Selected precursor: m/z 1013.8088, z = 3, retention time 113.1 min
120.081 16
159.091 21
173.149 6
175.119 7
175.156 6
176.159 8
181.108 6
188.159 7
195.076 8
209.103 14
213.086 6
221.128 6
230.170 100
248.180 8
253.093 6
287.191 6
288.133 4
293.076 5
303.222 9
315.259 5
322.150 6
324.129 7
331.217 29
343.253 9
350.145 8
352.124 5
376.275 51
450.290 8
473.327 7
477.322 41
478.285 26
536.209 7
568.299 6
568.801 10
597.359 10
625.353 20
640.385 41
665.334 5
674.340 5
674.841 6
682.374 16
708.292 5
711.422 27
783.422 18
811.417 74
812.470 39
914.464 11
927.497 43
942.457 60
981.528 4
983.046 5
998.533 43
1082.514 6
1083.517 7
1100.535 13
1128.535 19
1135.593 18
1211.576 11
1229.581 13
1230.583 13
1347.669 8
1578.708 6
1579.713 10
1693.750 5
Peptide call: [TMT6plex]-TFFGEMWTFSDNPDHADTAYTK[TMT6plex], probability 99%
Formula: C133[13C]8H197N29[15N]2O42S | Monoisotopic mass: 3038.4162 Da | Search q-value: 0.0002 | Order not shown by the fragments: F9-D11, P13-D14
Assigned peaks:
120.081 16 immonium F
159.091 21 immonium W
173.149 6 ?
175.119 7 ?
175.156 6 ?
176.159 8 ?
181.108 6 internal HA-CO
188.159 7 ?
195.076 8 ?
209.103 14 internal HA
213.086 6 internal PD
221.128 6 ?
230.170 100 whole tag
248.180 8 ?
253.093 6 internal DH
287.191 6 ?
288.133 4 internal WT
293.076 5 ?
303.222 9 a1
315.259 5 ?
322.150 6 ?
324.129 7 internal DHA
331.217 29 b1
343.253 9 ?
350.145 8 internal PDH
352.124 5 ?
376.275 51 y1
450.290 8 a2
473.327 7 ?
477.322 41 y2
478.285 26 b2
536.209 7 internal PDHAD
568.299 6 y8^2+
568.801 10 ?
597.359 10 a3
625.353 20 b3
640.385 41 y3
665.334 5 y10-H2O^2+
674.340 5 y10^2+
674.841 6 y10^2+ iso1
682.374 16 b4
708.292 5 ?
711.422 27 y4
783.422 18 a5
811.417 74 b5
812.470 39 y5
914.464 11 a6
927.497 43 y6
942.457 60 b6
981.528 4 ?
983.046 5 ?
998.533 43 y7
1082.514 6 ?
1083.517 7 ?
1100.535 13 a7
1128.535 19 b7
1135.593 18 y8
1211.576 11 b8-H2O
1229.581 13 b8
1230.583 13 b8 iso1
1347.669 8 y10
1578.708 6 b11
1579.713 10 b11 iso1
1693.750 5 ?

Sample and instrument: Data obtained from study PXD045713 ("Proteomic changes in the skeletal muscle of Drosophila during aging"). Sample organism: Drosophila melanogaster. The study asks how the skeletal muscle proteome of Drosophila changes with age, as part of work on the ubiquitin-conjugating enzyme UBE2D/eff in proteostasis. Thoraces from young (1-week) and old (8-week) male w1118 flies (5 biological replicates each) were TMT-labelled, pooled and fractionated, so every run holds all samples. The peptides result from digestion with trypsin. Run on Orbitrap Fusion, fragmented with HCD.